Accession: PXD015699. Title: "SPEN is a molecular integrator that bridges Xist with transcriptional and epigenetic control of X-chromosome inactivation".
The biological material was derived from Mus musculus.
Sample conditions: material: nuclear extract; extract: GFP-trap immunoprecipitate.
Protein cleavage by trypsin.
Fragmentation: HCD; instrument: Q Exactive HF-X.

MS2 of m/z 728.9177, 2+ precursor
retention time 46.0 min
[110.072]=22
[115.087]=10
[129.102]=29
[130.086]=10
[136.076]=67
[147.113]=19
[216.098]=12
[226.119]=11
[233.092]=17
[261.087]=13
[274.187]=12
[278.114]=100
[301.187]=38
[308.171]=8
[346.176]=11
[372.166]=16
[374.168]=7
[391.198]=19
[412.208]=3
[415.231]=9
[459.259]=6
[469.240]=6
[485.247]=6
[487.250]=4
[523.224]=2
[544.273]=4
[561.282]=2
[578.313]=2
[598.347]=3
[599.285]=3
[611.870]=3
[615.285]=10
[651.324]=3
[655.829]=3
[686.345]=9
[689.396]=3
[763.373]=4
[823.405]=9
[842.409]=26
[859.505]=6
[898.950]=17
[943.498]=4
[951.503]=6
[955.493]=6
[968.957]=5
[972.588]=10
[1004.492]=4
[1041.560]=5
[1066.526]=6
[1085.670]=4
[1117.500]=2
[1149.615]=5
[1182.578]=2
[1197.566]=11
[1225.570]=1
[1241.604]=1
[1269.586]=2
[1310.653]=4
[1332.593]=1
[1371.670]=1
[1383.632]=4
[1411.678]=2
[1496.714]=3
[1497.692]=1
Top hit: SFHILAVATKDVR (90%)
Modified residues: none; Elemental formula: C66H109N19O18; Calculated mass: 1455.8198 Da; Precursor mass error: +0.7 ppm; Backbone bonds with an ion: 6 of 12; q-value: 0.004; Observed mass: 1455.821 Da
Ion assignments:
- y2, 274.187
- y6, 689.396
- y8, 859.505
- y9, 972.588
- y10, 1085.670
- y11++, 611.870
- b3, 372.166
- b4, 485.247
- immonium H, 110.072